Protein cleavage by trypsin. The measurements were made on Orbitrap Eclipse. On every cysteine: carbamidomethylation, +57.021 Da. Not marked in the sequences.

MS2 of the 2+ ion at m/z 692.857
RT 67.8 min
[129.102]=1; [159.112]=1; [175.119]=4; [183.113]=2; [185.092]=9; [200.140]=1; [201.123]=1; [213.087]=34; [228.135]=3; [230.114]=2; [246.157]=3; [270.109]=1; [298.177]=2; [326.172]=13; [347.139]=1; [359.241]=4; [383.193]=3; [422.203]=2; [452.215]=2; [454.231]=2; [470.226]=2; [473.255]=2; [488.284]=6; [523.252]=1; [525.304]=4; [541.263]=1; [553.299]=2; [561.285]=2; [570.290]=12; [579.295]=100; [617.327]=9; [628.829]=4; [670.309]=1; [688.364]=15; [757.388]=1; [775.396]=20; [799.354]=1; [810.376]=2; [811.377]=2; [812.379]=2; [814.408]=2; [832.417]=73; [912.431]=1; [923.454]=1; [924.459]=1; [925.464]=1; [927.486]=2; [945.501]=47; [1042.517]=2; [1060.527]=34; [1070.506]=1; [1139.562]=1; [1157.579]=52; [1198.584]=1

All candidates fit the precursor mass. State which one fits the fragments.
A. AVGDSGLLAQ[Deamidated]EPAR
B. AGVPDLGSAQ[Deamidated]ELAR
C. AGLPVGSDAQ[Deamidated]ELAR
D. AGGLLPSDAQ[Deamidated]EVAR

(B)
The counts of b and y ions that match are 7 for A, 17 for B, 8 for C and 4 for D.

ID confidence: confident
Peak assignments: 175.119 = y(1); 185.092 = PD-CO internal; 200.140 = a(3); 213.087 = PD internal; 228.135 = b(3); 246.157 = y(2); 326.172 = PDL internal; 359.241 = y(3); 383.193 = PDLG internal; 422.203 = b(5)-H2O; 470.226 = PDLGS internal; 473.255 = y(9)²⁺; 488.284 = y(4); 525.304 = a(6); 541.263 = PDLGSA internal; 553.299 = b(6); 570.290 = y(11)-H2O²⁺; 579.295 = y(11)²⁺; 617.327 = y(5); 628.829 = y(12)²⁺; 688.364 = y(6); 757.388 = y(7)-H2O; 775.396 = y(7); 814.408 = y(8)-H2O; 832.417 = y(8); 927.486 = y(9)-H2O; 945.501 = y(9); 1042.517 = y(10)-H2O; 1060.527 = y(10); 1139.562 = b(12); 1157.579 = y(11)